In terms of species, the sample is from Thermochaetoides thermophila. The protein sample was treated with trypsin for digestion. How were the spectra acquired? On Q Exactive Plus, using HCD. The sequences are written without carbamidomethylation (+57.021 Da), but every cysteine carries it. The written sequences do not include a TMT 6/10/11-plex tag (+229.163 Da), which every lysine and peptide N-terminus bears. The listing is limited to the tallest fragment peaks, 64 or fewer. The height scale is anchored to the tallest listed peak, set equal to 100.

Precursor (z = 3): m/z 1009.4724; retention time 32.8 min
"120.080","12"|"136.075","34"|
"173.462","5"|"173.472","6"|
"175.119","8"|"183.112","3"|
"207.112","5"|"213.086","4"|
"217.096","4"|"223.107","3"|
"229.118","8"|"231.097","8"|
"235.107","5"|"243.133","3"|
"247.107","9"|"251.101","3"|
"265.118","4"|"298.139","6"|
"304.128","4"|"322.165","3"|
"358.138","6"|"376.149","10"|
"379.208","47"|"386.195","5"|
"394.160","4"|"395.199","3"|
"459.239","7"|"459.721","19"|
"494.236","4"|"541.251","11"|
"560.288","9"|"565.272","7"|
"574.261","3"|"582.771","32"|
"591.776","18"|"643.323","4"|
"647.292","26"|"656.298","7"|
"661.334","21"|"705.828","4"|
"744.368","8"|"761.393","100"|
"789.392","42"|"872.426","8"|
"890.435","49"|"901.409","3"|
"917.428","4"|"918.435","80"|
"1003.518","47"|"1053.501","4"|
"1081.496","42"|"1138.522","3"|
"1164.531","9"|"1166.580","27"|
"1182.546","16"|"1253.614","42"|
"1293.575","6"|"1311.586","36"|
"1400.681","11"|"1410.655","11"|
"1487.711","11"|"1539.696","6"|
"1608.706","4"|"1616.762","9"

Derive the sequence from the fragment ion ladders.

For the precursor at m/z 1009.4724 in charge state 3+, the neutral mass is 3025.395 Da.

y ladder from the C-terminus, baseline water + proton = 19.018:
y1 175.119: +156.101 = R
y3 379.208: +204.089 = tentatively F + G, order unknown
y4 494.236: +115.028 = D
y5 565.272: +71.036 = A
y7 761.393: +196.121 = tentatively P + V, order unknown
y8 890.435: +129.042 = E
y9 1003.518: +113.083 = L/I
y10 1166.580: +163.062 = Y
y11 1253.614: +87.034 = S
y12 1400.681: +147.067 = F
y13 1487.711: +87.030 = S
y14 1616.762: +129.051 = E
Spacing between the final y ion and MH+: 1409.64 = an unassigned stretch

The b ladder begins at 1.007 (a proton) and is read from the N-terminus:
b2 459.239: +458.232 = tentatively D + N, after taking off the terminal +229.16, order unknown
b3 560.288: +101.049 = T
b4 661.334: +101.046 = T
b5 789.392: +128.058 = Q
b6 918.435: +129.043 = E
b7 1081.496: +163.061 = Y
b8 1182.546: +101.050 = T
b9 1311.586: +129.040 = E
b10 1410.655: +99.069 = V
b11 1539.696: +129.041 = E

Sequence with mass gaps: {458.232}TTQEYTEVESFSYLE{196.121}AD{204.089}R. Each L may be isoleucine.

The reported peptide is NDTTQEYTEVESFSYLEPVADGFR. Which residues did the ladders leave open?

[+229.1629]-ND accounts for the 458.232 gap (calc. 458.233).
PV accounts for the 196.121 gap (calc. 196.121).
GF accounts for the 204.089 gap (calc. 204.090).
The peptide's calculated mass is 3025.403 Da.

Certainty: 0.99
Annotation:
* 120.080 = F immonium
* 136.075 = Y immonium
* 175.119 = y1
* 207.112 = internal SF-CO
* 213.086 = internal TE-H2O
* 217.096 = internal SF-H2O
* 223.107 = internal SY-CO
* 229.118 = internal EV
* 231.097 = internal TE
* 235.107 = internal SF
* 243.133 = internal LE
* 247.107 = internal YT-H2O
* 251.101 = internal SY
* 265.118 = internal YT
* 376.149 = internal EYT-H2O
* 379.208 = y3
* 394.160 = internal EYT
* 459.239 = b2
* 494.236 = y4
* 560.288 = b3
* 565.272 = y5
* 643.323 = b4-H2O
* 661.334 = b4
* 761.393 = y7
* 789.392 = b5
* 872.426 = y8-H2O
* 890.435 = y8
* 901.409 = b6-NH3
* 918.435 = b6
* 1003.518 = y9
* 1053.501 = a7
* 1081.496 = b7
* 1164.531 = b8-H2O
* 1166.580 = y10
* 1182.546 = b8
* 1253.614 = y11
* 1293.575 = b9-H2O
* 1311.586 = b9
* 1400.681 = y12
* 1410.655 = b10
* 1487.711 = y13
* 1539.696 = b11
* 1608.706 = b12-H2O
* 1616.762 = y14